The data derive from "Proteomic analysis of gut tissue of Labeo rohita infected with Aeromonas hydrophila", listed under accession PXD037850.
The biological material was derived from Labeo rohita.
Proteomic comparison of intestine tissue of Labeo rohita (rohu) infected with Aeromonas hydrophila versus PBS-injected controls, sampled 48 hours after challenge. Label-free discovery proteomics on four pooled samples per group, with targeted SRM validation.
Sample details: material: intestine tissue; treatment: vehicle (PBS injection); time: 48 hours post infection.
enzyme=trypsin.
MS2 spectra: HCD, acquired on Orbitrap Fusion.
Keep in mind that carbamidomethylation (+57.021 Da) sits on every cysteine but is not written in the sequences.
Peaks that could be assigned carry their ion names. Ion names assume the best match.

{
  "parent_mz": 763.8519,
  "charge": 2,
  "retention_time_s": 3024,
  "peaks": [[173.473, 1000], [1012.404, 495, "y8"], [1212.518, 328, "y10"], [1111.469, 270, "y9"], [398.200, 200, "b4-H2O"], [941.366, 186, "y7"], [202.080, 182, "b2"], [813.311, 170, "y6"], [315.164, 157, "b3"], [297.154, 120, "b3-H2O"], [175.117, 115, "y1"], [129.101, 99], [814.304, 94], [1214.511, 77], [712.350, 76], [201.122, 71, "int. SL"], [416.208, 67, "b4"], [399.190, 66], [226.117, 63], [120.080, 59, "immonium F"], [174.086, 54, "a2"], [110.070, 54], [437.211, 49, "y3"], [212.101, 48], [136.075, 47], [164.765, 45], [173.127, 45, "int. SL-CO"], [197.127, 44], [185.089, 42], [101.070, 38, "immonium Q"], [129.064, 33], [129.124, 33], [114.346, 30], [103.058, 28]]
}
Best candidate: NSLTVAQSECFDR
How sure: 99%
Modifications: only the fixed ones
Molecular formula: C62H99N19O24S
Monoisotopic mass: 1525.6831 Da
Bonds covered: 8 of 12
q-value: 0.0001
Measured neutral mass: 1525.689 Da